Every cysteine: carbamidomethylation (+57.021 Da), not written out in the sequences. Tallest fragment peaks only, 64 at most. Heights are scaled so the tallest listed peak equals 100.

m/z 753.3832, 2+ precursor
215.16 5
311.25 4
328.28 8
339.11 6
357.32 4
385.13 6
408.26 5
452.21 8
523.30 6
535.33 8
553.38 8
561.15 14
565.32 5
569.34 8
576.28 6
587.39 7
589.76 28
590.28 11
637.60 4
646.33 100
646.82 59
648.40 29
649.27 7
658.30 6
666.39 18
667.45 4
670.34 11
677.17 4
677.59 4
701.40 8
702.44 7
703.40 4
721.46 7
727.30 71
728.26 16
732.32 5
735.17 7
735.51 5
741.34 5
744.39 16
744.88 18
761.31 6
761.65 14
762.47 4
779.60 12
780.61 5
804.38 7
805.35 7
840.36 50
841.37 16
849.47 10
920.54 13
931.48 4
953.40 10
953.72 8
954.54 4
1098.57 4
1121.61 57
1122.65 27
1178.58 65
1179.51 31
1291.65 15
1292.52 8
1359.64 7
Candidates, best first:
  TIIGPALIGM(+15.99)DCTK (0.99)
Mods: oxidation on M10; Calculated mass: 1504.7629 Da; Precursor mass error: -7.4 ppm; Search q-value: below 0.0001; Species: Prymnesium parvum; Measured neutral mass: 1504.752 Da
Annotated peaks:
ion	m/z
y3	408.26
y4	523.30
y5	670.34
y6	727.30
y7	840.36
y8	953.40
y10	1121.61
y10^2	561.15
y11	1178.58
y11^2	589.76
y12	1291.65
y12^2	646.33
b2	215.16
b3	328.28
b4	385.13
b6	553.38
b7	666.39
b8	779.60
b11	1098.57
b13	1359.64
b3-NH3	311.25
b6-H2O	535.33
b7-H2O	648.40
b8-H2O	761.65
a4	357.32
precursor-H2O^2	744.39
b7-H2O 13C	649.27
b7 13C	667.45
y6 13C	728.26
b8-H2O 13C	762.47
b8 13C	780.61
y7 13C	841.37
y10 13C	1122.65
y11 13C	1179.51
y12 13C	1292.52

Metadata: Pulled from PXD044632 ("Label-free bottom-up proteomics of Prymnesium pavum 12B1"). The material is from Prymnesium parvum. The sample: strain: 12B1; material: lyophilized cell pellet; extract: tryptic peptides (urea/SDS lysate). Peptides were produced with trypsin as the protease. The instrument in this experiment was Orbitrap Fusion; ions were fragmented by CID. Fragment m/z values are accurate only to about 0.5.